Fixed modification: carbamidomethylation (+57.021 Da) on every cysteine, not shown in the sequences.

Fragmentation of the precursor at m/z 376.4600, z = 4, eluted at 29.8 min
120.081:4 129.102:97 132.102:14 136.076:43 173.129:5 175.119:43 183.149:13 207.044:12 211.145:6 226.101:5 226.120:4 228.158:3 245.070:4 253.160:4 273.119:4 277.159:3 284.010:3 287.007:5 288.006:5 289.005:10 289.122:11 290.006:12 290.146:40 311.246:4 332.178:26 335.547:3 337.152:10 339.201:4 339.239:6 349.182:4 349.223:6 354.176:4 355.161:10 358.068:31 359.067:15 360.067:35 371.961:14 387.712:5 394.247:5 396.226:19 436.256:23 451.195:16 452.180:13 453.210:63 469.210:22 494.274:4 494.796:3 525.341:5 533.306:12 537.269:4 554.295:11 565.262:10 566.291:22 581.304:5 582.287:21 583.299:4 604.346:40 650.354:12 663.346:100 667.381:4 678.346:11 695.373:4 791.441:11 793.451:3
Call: QDKNLIKPLYDR
Probability correct: 0.90
Runners-up: n/a
Chemical formula: C67H111N19O20
Monoisotopic mass: 1501.8253 Da
Error: -9.6 ppm
Cleavages seen: 6 of 11
Ions assigned: 175.119 [y1], 290.146 [y2], 453.210 [y3], 566.291 [y4], 663.346 [y5], 332.178 [y5++], 791.441 [y6], 396.226 [y6++], 273.119 [y2-NH3], 387.712 [y6-NH3++], 354.176 [b3-H2O], 355.161 [b3-NH3], 469.210 [b4-NH3], 581.304 [b5-H2O], 582.287 [b5-NH3], 695.373 [b6-NH3], 371.961 [prec-H2O++++], 183.149 [int(PL-CO)], 211.145 [int(PL)], 339.239 [int(IKP)], 136.076 [immonium Y]

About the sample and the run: Taxon: Homo sapiens. Protein digestion was performed with trypsin. These are HCD spectra.